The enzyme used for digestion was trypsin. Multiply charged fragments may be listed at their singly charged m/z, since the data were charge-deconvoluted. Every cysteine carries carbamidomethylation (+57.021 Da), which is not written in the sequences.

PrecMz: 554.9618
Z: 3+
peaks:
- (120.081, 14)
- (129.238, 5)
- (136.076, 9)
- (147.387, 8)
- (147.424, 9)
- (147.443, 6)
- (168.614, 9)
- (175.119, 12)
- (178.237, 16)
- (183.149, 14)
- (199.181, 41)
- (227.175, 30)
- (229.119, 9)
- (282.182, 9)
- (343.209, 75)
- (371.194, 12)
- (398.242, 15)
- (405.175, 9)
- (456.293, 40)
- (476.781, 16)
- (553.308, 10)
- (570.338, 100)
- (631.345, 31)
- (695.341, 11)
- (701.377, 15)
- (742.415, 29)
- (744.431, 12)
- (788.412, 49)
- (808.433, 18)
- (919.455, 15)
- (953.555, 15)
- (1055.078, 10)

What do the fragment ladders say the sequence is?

In neutral form, the 3+ precursor at m/z 554.9618 has a mass of 1661.864 Da.

The y ladder begins at 19.018 (water plus a proton) and is read from the C-terminus:
y1 175.119: +156.101 = R
y3 343.209: +168.090 = a gap (could be A + P, in either order)
y4 456.293: +113.084 = L/I
y5 570.338: +114.045 = N
y6 701.377: +131.039 = M
y7 788.412: +87.035 = S
y8 919.455: +131.043 = M
Between the last y ion and the whole peptide (MH+): 743.42 = residues left unassigned

Take a proton (1.007) as the start and read the b series from the N-terminus:
b2 227.175: +226.168 = a gap consistent with L/I + L/I
b ion 631.345: +404.170 = residues left unassigned
b ion 744.431: +113.086 = L/I

The steps fix <gap 226.168><gap 404.170>LMSMNL<gap 168.090>R, where a mass stands for residues that they leave open. Read L as L or I.

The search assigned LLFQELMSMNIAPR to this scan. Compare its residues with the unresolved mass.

226.168 = LL (calculated 226.168)
404.170 = FQE (calculated 404.170)
168.090 = AP (calculated 168.090)
The peptide's calculated mass is 1661.863 Da.

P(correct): 99%
Assignments:
m/z 120.081: immonium F
m/z 175.119: y1
m/z 199.181: a2
m/z 227.175: b2
m/z 282.182: IAP internal
m/z 343.209: y3
m/z 371.194: QEL internal
m/z 405.175: FQE internal
m/z 456.293: y4
m/z 553.308: y5-17
m/z 570.338: y5
m/z 631.345: b5
m/z 701.377: y6
m/z 744.431: b6
m/z 788.412: y7
m/z 919.455: y8